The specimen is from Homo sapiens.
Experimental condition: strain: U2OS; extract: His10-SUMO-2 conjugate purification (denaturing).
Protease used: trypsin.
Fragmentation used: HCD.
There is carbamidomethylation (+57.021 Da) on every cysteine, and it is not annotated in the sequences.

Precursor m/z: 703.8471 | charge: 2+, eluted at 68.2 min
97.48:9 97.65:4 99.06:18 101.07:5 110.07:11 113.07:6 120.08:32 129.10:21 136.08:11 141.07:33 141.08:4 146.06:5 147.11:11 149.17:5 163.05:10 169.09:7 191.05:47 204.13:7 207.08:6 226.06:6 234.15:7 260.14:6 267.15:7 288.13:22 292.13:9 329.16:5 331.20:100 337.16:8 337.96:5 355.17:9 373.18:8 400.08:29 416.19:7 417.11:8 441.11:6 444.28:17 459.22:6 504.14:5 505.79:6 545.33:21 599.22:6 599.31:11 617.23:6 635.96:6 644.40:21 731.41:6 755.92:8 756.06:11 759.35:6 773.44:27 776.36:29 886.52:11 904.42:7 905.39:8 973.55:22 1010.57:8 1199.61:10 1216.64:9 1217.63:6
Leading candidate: [Carbamyl]-M[Oxidation]QDSLEVTLPSK (0.99)
Modifications: carbamylation on the N-terminus and oxidation on M1
Formula: C58H99N15O23S
Calculated mass: 1405.6759 Da
Precursor mass error: +2.7 ppm
Intensity explained: 47%
Measured neutral mass: 1405.680 Da
Residues the ladder does not order: Q2-D3
Peaks accounted for: 147.11 (y1 +K); 234.15 (y2 +S); 331.20 (y3 +P); 444.28 (y4 +L); 545.33 (y5 +T); 644.40 (y6 +V); 773.44 (y7 +E); 886.52 (y8 +L); 973.55 (y9 +S); 1216.64 (y11 +QD); 191.05 (b1 +[Carbamyl]-M[Oxidation]); 129.10 (y1-H2O); 1199.61 (y11-NH3); 417.11 (b3-NH3); 504.14 (b4-NH3); 617.23 (b5-NH3); 163.05 (a1); 101.07 (imm Q)